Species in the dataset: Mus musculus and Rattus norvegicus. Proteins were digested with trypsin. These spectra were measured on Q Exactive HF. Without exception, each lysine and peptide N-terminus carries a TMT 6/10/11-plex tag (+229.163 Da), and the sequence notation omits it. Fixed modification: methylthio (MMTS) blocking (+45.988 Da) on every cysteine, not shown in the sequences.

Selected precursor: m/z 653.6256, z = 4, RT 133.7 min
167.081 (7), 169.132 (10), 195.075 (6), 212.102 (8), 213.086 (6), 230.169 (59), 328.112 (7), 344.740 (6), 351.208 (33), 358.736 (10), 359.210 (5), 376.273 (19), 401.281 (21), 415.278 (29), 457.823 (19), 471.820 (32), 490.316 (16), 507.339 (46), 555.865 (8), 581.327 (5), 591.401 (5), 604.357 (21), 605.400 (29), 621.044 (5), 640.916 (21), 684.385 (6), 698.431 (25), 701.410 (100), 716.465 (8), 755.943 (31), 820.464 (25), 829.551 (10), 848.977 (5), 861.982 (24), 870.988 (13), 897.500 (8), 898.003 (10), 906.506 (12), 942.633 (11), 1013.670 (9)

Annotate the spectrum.
212.102 = internal-PN, 230.169 = whole tag, 351.208 = y4²⁺, 358.736 = b2²⁺, 359.210 = b1, 376.273 = y1, 415.278 = b3²⁺, 471.820 = b4²⁺, 490.316 = y2, 507.339 = b5²⁺, 555.865 = b6²⁺, 604.357 = y3, 605.400 = b7²⁺, 640.916 = b8²⁺, 684.385 = y4-NH3, 698.431 = b9²⁺, 701.410 = y4, 716.465 = b2, 755.943 = b10²⁺, 820.464 = b11²⁺, 829.551 = b3, 861.982 = b12-H2O²⁺, 870.988 = b12²⁺, 897.500 = b13-H2O²⁺, 898.003 = b13-H2O²⁺+i, 906.506 = b13²⁺, 942.633 = b4, 1013.670 = b5

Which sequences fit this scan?
EKLIAPVADDETAVPNNK
Conf.: 99%